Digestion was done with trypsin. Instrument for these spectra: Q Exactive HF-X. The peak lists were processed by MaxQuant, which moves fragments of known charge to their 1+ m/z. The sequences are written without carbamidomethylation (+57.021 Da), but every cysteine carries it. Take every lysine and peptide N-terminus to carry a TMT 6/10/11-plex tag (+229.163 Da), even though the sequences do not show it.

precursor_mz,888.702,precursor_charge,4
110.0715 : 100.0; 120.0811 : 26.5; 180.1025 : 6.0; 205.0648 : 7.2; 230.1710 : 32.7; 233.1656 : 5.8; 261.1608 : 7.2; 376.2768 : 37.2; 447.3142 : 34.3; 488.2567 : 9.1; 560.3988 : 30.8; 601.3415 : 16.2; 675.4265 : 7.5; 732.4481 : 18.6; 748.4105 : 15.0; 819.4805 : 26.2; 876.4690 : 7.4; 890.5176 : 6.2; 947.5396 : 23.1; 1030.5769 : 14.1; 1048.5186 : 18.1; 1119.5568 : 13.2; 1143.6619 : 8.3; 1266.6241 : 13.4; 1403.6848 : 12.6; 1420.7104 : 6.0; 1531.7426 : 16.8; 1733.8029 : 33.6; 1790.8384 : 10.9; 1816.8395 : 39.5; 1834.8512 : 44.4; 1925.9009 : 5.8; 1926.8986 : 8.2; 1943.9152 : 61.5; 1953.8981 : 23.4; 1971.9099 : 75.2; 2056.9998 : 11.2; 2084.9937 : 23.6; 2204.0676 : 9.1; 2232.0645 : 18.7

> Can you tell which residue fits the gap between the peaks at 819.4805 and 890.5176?
Peak-to-peak difference 71.0371; matches alanine (A), residue mass 71.0371.

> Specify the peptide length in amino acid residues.
Length: 28 residues.

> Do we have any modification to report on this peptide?
Yes, record oxidation on M20.

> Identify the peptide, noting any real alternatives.
EELFQGDAFHQSDTHIFIIM(ox)GASGDLAK
Certainty: secure

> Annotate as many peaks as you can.
376.2768 y1 +K; 447.3142 y2 +A; 560.3988 y3 +L; 675.4265 y4 +D; 732.4481 y5 +G; 819.4805 y6 +S; 890.5176 y7 +A; 947.5396 y8 +G; 488.2567 b2 +EE; 601.3415 b3 +L; 748.4105 b4 +F; 876.4690 b5 +Q; 1048.5186 b7 +GD; 1119.5568 b8 +A; 1266.6241 b9 +F; 1403.6848 b10 +H; 1531.7426 b11 +Q; 1733.8029 b13 +SD; 1834.8512 b14 +T; 1971.9099 b15 +H; 2084.9937 b16 +I; 2232.0645 b17 +F; 1030.5769 y9-CH4SO; 1143.6619 y10-CH4SO; 1816.8395 b14-H2O; 1953.8981 b15-H2O; 1943.9152 a15; 2056.9998 a16; 2204.0676 a17; 205.0648 int. M(ox)G; 233.1656 int. LF-CO; 261.1608 int. LF; 110.0715 immonium H; 120.0811 immonium F; 230.1710 cleaved tag

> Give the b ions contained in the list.
b2, b3, b4, b5, b7, b8, b9, b10, b11, b13, b14, b15, b16 and b17.

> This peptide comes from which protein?
Glucose-6-phosphate 1-dehydrogenase (G6PD, P11413), residues 18 to 45.